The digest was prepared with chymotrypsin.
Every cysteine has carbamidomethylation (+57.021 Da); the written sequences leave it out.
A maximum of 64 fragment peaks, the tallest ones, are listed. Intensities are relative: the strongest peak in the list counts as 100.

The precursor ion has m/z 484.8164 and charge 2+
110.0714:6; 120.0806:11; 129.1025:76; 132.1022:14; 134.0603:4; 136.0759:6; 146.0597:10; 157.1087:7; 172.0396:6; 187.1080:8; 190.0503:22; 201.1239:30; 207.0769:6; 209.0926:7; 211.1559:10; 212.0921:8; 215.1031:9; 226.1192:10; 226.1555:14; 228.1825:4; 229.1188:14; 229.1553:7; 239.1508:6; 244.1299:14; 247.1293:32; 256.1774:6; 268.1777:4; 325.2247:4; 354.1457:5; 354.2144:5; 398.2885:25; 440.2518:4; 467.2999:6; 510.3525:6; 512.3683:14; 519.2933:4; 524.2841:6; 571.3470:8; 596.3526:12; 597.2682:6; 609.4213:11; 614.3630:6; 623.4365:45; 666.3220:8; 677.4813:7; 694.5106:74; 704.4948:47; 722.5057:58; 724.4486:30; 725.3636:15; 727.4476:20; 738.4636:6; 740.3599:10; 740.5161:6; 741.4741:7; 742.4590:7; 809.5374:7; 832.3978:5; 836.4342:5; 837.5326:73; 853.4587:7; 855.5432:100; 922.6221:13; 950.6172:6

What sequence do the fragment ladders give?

The precursor sits at m/z 484.8164 with charge 2+, so the neutral mass is 967.618 Da.

The y series goes from the C-terminus, and its starting value is water plus a proton (19.018):
y1 132.1022: +113.0844 = L/I
y2 247.1293: +115.0271 = D
y 571.3470: +324.2177 = a gap (residues unknown)
y 727.4476: +156.1006 = R
y 855.5432: +128.0956 = K
Last y -> MH+ (whole peptide): 113.08 = L/I

The b ladder begins at 1.007 (a proton) and is read from the N-terminus:
b 398.2885: +397.2812 = a gap (residues unknown)
b 623.4365: +225.1480 = a gap that may be K + P (this step gives no order)
b 722.5057: +99.0692 = V
b 837.5326: +115.0269 = D
MH+ less water exceeds the last b ion by 113.08, corresponding to L/I

Putting the steps together: LKR(225.1480 Da)VDL. This is not a full sequence. Each L may be isoleucine.

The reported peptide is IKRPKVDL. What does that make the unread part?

225.1480 = PK (calculated 225.148)
Calculated mass 967.618 Da; observed 967.618 Da.

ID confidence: firm, 99%
Annotated peaks:
132.1022,y1
187.1080,int(VD-28)
215.1031,int(VD)
226.1555,int(PK)
229.1188,y2-18
247.1293,y2
325.2247,int(PKV)
398.2885,b3
440.2518,int(PKVD)
510.3525,int(KRPK)
571.3470,y5
623.4365,b5
694.5106,a6
704.4948,b6-18
722.5057,b6
727.4476,y6
809.5374,a7
837.5326,b7
855.5432,y7